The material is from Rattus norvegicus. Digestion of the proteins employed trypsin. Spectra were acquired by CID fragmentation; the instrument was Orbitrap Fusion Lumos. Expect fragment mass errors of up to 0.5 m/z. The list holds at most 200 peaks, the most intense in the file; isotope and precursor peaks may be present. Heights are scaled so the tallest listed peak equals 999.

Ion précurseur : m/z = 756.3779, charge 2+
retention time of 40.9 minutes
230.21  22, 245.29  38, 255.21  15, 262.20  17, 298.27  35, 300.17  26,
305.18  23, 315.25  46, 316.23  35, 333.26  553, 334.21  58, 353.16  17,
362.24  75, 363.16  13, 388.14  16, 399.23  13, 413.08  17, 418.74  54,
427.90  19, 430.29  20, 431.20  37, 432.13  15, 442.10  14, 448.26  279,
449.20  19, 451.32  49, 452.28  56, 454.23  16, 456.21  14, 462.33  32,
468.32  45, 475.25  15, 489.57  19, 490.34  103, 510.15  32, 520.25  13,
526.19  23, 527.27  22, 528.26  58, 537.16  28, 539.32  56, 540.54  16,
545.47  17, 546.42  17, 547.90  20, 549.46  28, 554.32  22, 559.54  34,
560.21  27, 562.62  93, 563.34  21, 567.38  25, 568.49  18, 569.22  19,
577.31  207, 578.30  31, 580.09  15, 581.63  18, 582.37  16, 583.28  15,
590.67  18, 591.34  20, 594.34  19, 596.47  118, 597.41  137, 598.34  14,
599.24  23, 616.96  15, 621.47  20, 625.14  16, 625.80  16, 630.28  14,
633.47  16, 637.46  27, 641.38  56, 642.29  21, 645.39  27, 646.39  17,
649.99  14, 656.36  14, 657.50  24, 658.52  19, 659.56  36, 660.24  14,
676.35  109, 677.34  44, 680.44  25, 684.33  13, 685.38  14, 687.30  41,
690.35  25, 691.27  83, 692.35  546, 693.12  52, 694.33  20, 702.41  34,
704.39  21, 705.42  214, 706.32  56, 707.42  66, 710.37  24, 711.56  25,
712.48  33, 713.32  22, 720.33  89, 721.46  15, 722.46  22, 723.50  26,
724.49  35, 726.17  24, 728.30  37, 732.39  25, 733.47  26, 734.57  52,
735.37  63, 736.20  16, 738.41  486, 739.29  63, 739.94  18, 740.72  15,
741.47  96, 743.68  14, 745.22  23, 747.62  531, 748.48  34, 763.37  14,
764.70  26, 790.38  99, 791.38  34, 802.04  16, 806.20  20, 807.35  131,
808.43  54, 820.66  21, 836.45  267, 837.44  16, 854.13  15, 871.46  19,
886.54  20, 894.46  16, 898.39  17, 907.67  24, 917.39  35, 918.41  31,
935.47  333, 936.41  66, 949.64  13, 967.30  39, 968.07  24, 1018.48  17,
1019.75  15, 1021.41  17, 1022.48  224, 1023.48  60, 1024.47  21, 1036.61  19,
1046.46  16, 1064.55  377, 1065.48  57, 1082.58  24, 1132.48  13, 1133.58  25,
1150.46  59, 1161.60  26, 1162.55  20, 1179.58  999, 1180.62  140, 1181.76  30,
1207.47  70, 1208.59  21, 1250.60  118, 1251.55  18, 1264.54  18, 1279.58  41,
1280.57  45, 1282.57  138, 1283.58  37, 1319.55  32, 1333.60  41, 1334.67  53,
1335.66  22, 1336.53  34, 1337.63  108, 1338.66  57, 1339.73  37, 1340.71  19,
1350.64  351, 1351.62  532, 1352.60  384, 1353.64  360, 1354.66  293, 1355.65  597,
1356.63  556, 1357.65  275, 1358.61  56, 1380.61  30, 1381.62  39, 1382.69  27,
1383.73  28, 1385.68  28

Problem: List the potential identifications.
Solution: (tmtpro)-GQSQMVEDASR
Posterior probability: 99%

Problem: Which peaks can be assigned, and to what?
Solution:
b8	1179.58
y3	333.26
precursor-H2O++	747.62
b7	1064.55
y8	935.47
y4	448.26
b5	836.45
y9	1022.48
b4	705.42
y5 or b3	577.31
b8 13C	1180.62
y7	807.35
b9	1250.60
y6	676.35
b10	1337.63
b2	490.34
y7-NH3	790.38
b1	362.24
y8 13C	936.41
y9 13C	1023.48
y10	1150.46
b7 13C	1065.48
b10 13C	1338.66
b4 13C	706.32
y3-H2O	315.25
b4-H2O	687.30
y4-NH3	431.20
y7-NH3 13C	791.38
a2	462.33
b8-H2O	1161.60
y4 13C	449.20
b9 13C	1251.55
b5 13C	837.44
y4-NH3 13C	432.13
b1 13C	363.16

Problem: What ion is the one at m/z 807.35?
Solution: The peak at m/z 807.35 is y7: the last 7 residues (MVEDASR), charge 1+.

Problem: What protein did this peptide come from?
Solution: 1-aminocyclopropane-1-carboxylate synthase-like (Accs, F1LXH1), residues 1163 to 1173.